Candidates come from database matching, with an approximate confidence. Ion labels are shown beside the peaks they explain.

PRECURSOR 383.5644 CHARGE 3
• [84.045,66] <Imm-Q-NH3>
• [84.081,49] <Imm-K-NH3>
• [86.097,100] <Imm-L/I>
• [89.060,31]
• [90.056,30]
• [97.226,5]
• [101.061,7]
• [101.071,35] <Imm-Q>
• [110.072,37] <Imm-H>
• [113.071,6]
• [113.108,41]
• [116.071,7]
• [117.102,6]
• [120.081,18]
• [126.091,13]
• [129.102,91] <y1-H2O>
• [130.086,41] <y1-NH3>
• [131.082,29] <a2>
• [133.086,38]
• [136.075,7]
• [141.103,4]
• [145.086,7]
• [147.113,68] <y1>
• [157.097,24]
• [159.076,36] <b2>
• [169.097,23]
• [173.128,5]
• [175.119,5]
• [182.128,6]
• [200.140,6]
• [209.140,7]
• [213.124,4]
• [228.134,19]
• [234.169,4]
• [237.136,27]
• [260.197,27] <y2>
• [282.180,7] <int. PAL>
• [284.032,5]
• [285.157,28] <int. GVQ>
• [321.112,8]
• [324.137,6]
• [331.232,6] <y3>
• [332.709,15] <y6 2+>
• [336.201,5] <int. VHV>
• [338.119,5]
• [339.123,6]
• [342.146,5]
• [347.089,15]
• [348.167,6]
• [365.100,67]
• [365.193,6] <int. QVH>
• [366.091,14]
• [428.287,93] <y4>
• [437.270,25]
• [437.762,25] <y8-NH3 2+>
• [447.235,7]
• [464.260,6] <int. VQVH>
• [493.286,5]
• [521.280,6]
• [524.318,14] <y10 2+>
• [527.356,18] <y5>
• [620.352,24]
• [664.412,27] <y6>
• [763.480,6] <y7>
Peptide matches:
- TGVQVHVPALK (99%)
Formula: C52H89N15O14; Calculated monoisotopic mass: 1147.6713 Da; Precursor mass error: +0.0 ppm; Share of listed intensity explained: 60%; Cleavages seen: 9 of 10; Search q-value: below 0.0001; Source protein: Lipoprotein (MXAN_5508, Q1D122); Location: 164-174; Taxon: Myxococcus xanthus; Observed mass: 1147.671 Da

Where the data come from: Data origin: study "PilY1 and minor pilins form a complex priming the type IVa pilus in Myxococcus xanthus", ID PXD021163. The sample derives from Myxococcus xanthus DK 1622. Experimental condition: strain: DK1622 derivative. The proteins underwent trypsin digestion. The experiment used Q Exactive as its mass spectrometer.